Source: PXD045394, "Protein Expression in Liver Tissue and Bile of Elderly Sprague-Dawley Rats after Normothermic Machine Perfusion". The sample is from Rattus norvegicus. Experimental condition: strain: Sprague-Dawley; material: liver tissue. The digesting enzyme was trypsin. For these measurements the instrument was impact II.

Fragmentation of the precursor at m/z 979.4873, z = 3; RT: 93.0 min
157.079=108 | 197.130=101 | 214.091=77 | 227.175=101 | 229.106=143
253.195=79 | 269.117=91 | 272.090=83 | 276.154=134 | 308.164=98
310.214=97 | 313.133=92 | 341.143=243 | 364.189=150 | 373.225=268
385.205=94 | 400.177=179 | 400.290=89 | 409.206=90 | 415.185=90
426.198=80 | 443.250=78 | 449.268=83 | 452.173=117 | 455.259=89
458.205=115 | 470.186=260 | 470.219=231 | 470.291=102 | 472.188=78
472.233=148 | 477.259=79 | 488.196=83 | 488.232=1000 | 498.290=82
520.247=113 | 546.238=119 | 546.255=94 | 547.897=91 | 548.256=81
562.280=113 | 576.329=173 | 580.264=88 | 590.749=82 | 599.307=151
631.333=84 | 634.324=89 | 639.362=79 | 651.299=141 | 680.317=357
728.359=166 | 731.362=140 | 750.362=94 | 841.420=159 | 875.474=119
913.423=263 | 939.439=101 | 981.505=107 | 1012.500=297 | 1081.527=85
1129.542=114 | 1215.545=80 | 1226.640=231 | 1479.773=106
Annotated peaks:
y2: 276.154
b3: 341.143
int. IMK: 373.225
int. YVY: 426.198
b4-H2O: 452.173
b4: 470.186
y4-H2O: 470.219
y4: 488.232
y5: 651.299
b6: 680.317
int. PIMKEE: 728.359
y6: 750.362
y7: 913.423
y8: 1012.500
y10: 1226.640
y13: 1479.773
Potential peptides:
1. DPQEPIMKEEIFGPVLTVYVYPDEK, 0.90
Modifications: none | Formula: C136H206N28O42S | Theoretical neutral mass: 2935.4565 Da | Neutral mass: 2935.440 Da